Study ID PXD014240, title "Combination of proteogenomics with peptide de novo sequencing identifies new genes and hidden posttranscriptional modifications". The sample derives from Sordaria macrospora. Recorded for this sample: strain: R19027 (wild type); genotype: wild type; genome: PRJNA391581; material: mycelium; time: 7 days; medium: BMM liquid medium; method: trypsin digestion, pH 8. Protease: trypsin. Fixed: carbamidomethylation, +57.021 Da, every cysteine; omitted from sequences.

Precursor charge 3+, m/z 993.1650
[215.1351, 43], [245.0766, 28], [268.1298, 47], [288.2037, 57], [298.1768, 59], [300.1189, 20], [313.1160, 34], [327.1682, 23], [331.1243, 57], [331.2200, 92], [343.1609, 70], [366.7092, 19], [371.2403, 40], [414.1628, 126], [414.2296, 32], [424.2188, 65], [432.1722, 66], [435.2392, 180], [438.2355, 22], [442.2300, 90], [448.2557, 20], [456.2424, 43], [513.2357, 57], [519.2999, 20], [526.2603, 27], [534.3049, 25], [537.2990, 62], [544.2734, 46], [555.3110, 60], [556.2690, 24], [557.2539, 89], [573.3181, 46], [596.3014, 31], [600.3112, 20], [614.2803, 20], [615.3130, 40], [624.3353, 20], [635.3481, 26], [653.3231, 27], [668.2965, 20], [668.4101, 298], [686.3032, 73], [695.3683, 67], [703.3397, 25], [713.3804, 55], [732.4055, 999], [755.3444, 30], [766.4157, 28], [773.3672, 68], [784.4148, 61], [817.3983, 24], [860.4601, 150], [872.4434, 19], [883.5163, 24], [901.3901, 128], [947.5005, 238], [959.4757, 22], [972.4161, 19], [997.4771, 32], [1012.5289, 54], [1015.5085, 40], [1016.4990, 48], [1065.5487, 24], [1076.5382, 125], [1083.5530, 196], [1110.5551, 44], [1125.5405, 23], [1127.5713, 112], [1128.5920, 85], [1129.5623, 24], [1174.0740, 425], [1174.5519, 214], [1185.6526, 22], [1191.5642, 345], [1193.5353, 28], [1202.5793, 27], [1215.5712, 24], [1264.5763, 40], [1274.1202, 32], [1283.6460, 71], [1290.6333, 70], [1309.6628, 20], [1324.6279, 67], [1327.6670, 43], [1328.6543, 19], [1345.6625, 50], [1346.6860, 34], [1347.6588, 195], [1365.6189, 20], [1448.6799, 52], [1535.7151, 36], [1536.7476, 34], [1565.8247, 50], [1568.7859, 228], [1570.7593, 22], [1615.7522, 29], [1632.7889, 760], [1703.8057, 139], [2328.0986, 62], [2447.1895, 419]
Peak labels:
* 288.20 = y2
* 435.24 = y3
* 534.30 = y4
* 635.35 = y5
* 732.41 = y6
* 366.71 = y6^2
* 860.46 = y7
* 947.50 = y8
* 1076.54 = y9
* 1191.56 = y10
* 1290.63 = y11
* 1347.66 = y12
* 1448.68 = y13
* 1535.72 = y14
* 1632.79 = y15
* 1703.81 = y16
* 1016.50 = y19^2
* 215.14 = b2
* 573.32 = b6
* 371.24 = y3-CH4SO
* 668.41 = y6-CH4SO
* 1127.57 = y10-CH4SO
* 1174.55 = y10-NH3
* 1568.79 = y15-CH4SO
* 1615.75 = y15-NH3
* 298.18 = b3-H2O
* 456.24 = b5-H2O
* 555.31 = b6-H2O
* 713.38 = b8-H2O
* 784.41 = b9-H2O
* 1015.51 = b12-H2O
* 1128.59 = b13-H2O
* 1327.67 = b15-H2O
* 1328.65 = b15-NH3
* 245.08 = int DE
* 327.17 = int QPT
* 343.16 = int PSTG
* 442.23 = int PSTGV
* 557.25 = int PSTGVD
Best match: ITTASVSAASGSIQAPSTGVDESQPTVM(ox)LR [99%]
Modified residues: oxidation on M28
Molecular formula: C123H209N35O48S
Matched intensity: 61%
Protein: UBX domain-containing protein 1 (SMACR_03176, A0A8S8ZYP6)
Location: 328-357
Neutral mass: 2976.473 Da
Residues the ladder does not order: I1-T2, T3-V6, S7-G11, S12-Q14, L29-R30